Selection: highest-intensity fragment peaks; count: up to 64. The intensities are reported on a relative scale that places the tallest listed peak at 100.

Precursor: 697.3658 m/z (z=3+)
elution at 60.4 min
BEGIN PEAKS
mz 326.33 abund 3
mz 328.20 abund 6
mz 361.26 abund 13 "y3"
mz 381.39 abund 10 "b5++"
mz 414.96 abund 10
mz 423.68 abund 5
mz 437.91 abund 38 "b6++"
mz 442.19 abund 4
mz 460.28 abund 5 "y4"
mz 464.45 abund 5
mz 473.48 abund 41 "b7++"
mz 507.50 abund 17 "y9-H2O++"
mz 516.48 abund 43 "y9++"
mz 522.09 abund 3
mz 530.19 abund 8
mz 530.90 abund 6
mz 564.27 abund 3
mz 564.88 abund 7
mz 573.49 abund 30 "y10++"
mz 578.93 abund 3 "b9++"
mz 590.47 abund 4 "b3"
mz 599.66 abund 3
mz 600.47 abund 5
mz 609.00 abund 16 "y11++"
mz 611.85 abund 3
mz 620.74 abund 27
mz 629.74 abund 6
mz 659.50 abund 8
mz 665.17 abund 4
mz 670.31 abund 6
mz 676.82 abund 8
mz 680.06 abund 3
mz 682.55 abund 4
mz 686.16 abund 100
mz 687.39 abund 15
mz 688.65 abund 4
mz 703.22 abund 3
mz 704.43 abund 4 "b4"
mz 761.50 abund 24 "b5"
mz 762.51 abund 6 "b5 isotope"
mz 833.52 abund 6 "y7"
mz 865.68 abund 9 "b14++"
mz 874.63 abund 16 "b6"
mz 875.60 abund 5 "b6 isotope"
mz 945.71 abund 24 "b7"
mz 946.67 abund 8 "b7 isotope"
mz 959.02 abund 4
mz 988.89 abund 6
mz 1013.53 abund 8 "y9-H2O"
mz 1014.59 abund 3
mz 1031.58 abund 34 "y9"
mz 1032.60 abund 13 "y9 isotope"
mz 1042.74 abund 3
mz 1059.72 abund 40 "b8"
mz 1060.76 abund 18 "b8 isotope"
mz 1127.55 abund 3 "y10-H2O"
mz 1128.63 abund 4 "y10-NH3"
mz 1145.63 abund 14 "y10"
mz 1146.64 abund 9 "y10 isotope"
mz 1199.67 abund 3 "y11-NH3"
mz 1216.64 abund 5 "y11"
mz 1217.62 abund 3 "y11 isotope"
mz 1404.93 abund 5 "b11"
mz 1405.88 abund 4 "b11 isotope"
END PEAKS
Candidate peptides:
1. [TMTpro]-ATINGIANPTM[Oxidation]PEVGER (confidence 0.99)
Modifications: a TMTpro tag on the N-terminus and oxidation on M11 | Chemical formula: C82[13C]7H149N23[15N]2O30S | Theoretical neutral mass: 2089.0798 Da | Mass error: -2.0 ppm | Share of listed intensity explained: 64% | Bonds covered: 11 of 16 | Taxon: Streptomyces venezuelae | Residues whose order the peaks leave open: A1-I3, P12-E13, G15-R17

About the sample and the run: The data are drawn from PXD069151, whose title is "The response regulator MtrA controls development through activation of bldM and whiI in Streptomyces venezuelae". The material is from Streptomyces venezuelae. Sample details: strain: NRRL B-65442; material: mycelium from agar colonies; time: 5 days; mixed channels: wild type and mtrA deletion, each on MYM agar and R2YE agar; genome: NZ_CP018074.1. Protein digestion was performed with trypsin. Acquisition: CID on Orbitrap Eclipse. Fragment masses are of low resolution, good to about 0.5 m/z.